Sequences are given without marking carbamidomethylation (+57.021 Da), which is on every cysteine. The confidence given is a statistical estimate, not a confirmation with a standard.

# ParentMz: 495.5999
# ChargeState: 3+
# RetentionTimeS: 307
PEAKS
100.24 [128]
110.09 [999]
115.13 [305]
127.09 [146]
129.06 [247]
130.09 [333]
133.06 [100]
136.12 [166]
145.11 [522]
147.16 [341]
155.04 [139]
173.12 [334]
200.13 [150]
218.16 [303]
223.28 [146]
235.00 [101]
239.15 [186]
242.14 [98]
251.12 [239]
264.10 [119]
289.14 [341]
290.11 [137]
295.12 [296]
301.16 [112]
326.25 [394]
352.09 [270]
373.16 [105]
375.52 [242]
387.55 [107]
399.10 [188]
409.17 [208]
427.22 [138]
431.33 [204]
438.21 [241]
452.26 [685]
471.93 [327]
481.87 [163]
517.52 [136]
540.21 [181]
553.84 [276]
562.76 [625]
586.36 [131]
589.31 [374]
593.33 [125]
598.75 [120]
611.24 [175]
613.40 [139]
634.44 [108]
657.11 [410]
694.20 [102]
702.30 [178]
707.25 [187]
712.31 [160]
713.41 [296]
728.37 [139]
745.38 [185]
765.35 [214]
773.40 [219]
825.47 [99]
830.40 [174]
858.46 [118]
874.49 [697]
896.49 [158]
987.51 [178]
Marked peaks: y1+ (147.16); y2+ (218.16); y3+ (289.14); y4+ (452.26); y5+ (589.31); y5++ (295.12); y6+ (702.30); y7+ (773.40); y7++ (387.55); y8+ (874.49); y9+ (987.51); y10++ (562.76); y11++ (613.40); y12++ (657.11); y13+++ (471.93); b2+ (173.12); b6+ (611.24); b7+ (712.31); b9+ (896.49); b10++ (517.52); b11++ (598.75); b12++ (634.44); y1-NH3+ (130.09); y2-H2O+ (200.13); b2-H2O+ (155.04); b3-H2O+ (242.14); b6-H2O+ (593.33); b8-H2O+ (765.35); a2+ (145.11); y8++ or y12+++ (438.21); H immonium (110.09); Y immonium (136.12)
Candidate: ATSTHLTALHYAAK
P(correct): 0.99
Modifications: none
Elemental formula: C66H105N19O20
Theoretical neutral mass: 1483.7783 Da
Error: -0.3 ppm
Explained intensity: 62%
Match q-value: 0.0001
Precursor neutral mass: 1483.778 Da
Residues whose order the peaks leave open: none

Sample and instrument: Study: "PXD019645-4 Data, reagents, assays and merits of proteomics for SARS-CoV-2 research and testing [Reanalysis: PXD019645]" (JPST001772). Digested with trypsin. Spectra were acquired on Orbitrap Fusion Lumos. Fragments were measured at unit resolution, so match them within 0.5 m/z.